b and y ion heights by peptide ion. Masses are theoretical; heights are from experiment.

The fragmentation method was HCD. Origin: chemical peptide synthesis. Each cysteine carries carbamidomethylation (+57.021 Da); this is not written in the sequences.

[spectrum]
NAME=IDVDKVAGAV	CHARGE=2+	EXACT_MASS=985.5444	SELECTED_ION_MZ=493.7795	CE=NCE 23
MZ	I(rel)	assignment
118.086	240	y1
189.123	80	y2
229.118	729	b2
246.145	60	y3
317.182	40	y4
328.187	80	b3
379.724	80	y8(2+)
399.721	10	b8(2+)
416.250	20	y5
435.240	110	b9(2+)
443.214	40	b4
544.345	70	y6
571.309	20	b5
659.372	420	y7
670.377	60	b6
741.414	130	b7
758.441	999	y8
798.436	110	b8
869.473	360	b9
873.468	649	y9

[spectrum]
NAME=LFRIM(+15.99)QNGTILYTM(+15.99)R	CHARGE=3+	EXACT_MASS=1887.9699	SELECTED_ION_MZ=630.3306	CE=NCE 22
MZ	I(rel)	assignment
350.178	187	y5(2+)
406.720	125	y6(2+)
423.202	250	y3
460.245	62	b7(2+)
488.755	187	b8(2+)
539.279	437	b9(2+)
586.265	999	y4
595.821	250	b10(2+)
652.363	125	b11(2+)
677.380	62	b5
699.349	999	y5
805.439	62	b6
812.433	437	y6
913.481	125	y7
970.503	125	y8
1077.551	250	b9
1190.635	125	b10

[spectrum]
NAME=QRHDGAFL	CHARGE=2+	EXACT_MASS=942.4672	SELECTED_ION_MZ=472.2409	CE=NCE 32
MZ	I(rel)	assignment
132.102	220	y1
269.130	60	b4(2+)
279.170	310	y2
285.167	80	b2
297.641	649	b5(2+)
333.159	549	b6(2+)
406.694	90	b7(2+)
422.226	60	b3
537.253	190	b4
594.274	210	b5
659.315	20	y6
665.311	999	b6
812.380	180	b7
815.416	20	y7